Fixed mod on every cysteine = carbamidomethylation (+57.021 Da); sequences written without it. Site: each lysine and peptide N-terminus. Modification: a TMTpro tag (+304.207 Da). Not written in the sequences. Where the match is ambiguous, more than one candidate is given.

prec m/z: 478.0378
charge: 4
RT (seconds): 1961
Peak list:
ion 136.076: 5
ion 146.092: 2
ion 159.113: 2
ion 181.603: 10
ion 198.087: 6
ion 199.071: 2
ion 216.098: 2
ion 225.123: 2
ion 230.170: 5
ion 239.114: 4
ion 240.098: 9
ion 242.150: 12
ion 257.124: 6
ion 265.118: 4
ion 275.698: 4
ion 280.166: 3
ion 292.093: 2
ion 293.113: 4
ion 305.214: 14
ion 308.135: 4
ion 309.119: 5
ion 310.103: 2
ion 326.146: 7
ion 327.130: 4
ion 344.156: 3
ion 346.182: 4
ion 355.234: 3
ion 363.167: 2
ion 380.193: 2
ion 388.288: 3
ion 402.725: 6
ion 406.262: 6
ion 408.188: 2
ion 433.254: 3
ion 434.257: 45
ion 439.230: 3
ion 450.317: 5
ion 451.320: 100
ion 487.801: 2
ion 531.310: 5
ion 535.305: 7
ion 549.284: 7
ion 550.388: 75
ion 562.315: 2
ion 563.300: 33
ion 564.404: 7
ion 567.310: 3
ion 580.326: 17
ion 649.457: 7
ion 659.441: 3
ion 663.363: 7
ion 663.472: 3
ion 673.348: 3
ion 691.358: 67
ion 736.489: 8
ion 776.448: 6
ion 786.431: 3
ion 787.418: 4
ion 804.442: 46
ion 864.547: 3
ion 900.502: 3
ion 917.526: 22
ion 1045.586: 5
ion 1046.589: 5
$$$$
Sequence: EEQLLQQSVVK, confident
Elemental formula: C72[13C]14H147N17[15N]4O26
Precursor mass error: +2.3 ppm
From protein: Phosducin-like protein 3 (Pdcl3, Q8BVF2)
Residues: 37-47
Measured neutral mass: 1908.122 Da
Annotated peaks: internal QS-H2O at 198.087; internal QS at 216.098; internal QL at 242.150; internal QQ at 257.124; y2^2 at 275.698; whole tag at 305.214; internal QQS-H2O at 326.146; internal QQS at 344.156; internal QLL at 355.234; a1 at 406.262; b1 at 434.257; y1 at 451.320; y6-H2O^2 at 487.801; a2 at 535.305; y2 at 550.388; b2 at 563.300; y3 at 649.457; a3 at 663.363; b3-H2O at 673.348; b3 at 691.358; y4 at 736.489; a4 at 776.448; b4-H2O at 786.431; b4-NH3 at 787.418; b4 at 804.442; y5 at 864.547; b5-NH3 at 900.502; b5 at 917.526; b6 at 1045.586; b6 13C at 1046.589

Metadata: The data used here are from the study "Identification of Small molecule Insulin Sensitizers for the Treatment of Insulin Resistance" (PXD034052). Organism of origin: Mus musculus. Sample conditions: multiplex: pooled TMTpro-16plex channels of mixed experimental conditions. Proteins were proteolysed with trypsin. MS2 spectra: HCD, acquired on Orbitrap Eclipse.